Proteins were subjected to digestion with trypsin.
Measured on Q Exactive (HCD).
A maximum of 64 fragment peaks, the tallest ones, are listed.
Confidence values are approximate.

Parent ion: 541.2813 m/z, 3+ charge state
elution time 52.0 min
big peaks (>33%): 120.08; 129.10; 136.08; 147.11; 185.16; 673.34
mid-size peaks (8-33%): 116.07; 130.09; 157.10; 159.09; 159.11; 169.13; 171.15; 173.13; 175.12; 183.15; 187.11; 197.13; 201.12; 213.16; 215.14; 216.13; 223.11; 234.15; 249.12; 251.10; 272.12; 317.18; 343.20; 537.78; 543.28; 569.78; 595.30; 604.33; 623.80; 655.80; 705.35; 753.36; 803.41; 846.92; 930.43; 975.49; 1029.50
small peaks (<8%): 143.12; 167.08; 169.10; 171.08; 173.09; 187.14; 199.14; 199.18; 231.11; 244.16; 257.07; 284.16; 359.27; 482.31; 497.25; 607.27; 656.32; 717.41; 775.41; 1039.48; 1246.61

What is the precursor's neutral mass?
Computed: 1620.822 Da. Method: (m/z − 1.00728) × 3.

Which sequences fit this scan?
LVVGDVFREPEM[Oxidation]SK
Reliability: near certain

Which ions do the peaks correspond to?
120.08 is immonium F, 129.10 is y1-18, 130.09 is y1-17, 147.11 is y1, 185.16 is a2, 213.16 is b2, 216.13 is y2-18, 234.15 is y2, 272.12 is internal VGD, 317.18 is y3-64, 537.78 is y9-64^2, 543.28 is y5-64, 569.78 is y9^2, 607.27 is y5, 623.80 is y11-64^2, 655.80 is y11^2, 673.34 is y12-64^2, 705.35 is y12^2, 975.49 is y8-64, 1039.48 is y8, 1246.61 is y11-64

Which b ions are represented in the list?
b2.

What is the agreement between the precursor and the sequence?
m/z (calc) = 541.2800; error = +2.4 ppm.